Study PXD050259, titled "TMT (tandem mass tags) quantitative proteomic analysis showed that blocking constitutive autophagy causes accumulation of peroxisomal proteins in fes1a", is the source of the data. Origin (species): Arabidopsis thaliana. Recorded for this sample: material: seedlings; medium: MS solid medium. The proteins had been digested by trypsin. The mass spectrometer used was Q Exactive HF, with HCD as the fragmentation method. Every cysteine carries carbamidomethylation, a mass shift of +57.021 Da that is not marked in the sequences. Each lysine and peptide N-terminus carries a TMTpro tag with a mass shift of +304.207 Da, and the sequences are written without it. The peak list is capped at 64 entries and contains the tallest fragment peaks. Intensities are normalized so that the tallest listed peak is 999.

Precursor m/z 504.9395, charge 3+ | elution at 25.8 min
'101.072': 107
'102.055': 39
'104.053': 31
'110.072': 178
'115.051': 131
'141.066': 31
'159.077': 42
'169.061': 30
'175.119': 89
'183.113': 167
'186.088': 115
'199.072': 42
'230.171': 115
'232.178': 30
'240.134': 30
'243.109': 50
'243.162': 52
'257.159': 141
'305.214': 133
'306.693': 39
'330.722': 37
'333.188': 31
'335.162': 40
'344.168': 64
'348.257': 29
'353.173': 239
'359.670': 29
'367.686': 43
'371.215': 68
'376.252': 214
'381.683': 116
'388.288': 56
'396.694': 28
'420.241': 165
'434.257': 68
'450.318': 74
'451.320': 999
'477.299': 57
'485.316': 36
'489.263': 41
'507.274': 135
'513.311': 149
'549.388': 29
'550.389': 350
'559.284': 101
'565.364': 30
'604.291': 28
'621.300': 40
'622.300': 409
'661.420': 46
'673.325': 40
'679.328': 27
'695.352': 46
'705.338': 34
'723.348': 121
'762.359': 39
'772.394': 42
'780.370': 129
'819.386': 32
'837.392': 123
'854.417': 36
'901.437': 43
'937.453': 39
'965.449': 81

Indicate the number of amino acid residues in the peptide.
Residue count: 11.

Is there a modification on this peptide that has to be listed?
No, nothing to report.

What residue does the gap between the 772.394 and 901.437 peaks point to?
The residue matching the gap of 129.043 is glutamate (E), residue mass 129.043.

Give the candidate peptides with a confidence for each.
- AHVEVNPESAR, very high

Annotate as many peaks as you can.
b1 at 376.25, Imm-H at 110.07, b2 at 513.31, b2^2 at 257.16, intact tag at 305.21, y5 at 559.28, y1 at 175.12, b4^2 at 371.22, y8 at 901.44, y7 at 772.39, y6 at 673.33, Imm-E at 102.06, b3^2 at 306.69, a2 at 485.32, y3 at 333.19, a1 at 348.26

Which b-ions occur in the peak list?
b1, b2, b3 and b4.